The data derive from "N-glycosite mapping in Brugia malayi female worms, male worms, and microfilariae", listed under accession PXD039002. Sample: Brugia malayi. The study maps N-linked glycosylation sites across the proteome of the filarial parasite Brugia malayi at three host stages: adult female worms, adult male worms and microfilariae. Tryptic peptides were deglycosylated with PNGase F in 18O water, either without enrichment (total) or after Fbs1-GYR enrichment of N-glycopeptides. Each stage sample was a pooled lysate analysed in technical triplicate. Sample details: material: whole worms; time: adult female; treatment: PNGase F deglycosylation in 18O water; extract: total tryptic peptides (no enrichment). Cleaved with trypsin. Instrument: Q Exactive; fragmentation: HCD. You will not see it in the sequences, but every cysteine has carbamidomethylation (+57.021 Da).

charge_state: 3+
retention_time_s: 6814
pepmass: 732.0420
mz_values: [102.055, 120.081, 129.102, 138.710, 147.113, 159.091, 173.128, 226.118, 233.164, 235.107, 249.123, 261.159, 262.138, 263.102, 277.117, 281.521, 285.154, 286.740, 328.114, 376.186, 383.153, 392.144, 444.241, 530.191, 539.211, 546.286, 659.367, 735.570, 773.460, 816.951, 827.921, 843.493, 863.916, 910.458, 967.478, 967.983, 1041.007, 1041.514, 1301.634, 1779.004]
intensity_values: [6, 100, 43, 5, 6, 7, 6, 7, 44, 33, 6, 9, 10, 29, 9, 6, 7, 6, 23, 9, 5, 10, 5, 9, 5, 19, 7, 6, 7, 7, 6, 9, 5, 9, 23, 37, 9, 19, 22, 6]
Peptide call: IFDFELKPDDMALINGLDK (very high)
Modified residues: none
Elemental formula: C100H156N22O31S
Calculated monoisotopic mass: 2193.1028 Da
Precursor mass error: +0.6 ppm
Intensity explained: 85%
Bonds covered: 9 of 18
Protein match: Bm6484 (Bm6484, A0A0I9N5J6)
Protein positions: 275-293
Species: Brugia malayi
Observed mass: 2193.104 Da
Fragment matches:
immonium E	102.055
immonium F	120.081
y1-18	129.102
y1	147.113
a2	233.164
int. FD-28	235.107
int. FE-28	249.123
b2	261.159
y2	262.138
int. FD	263.102
int. FE	277.117
int. ING	285.154
int. PDD	328.114
b3	376.186
int. DFE	392.144
int. PDDMA	530.191
int. FDFE	539.211
y5	546.286
y6	659.367
y15-17^2	827.921
y8	843.493
y17^2	967.478
y17^2 13C	967.983
y18^2	1041.007
y18^2 13C	1041.514
y12	1301.634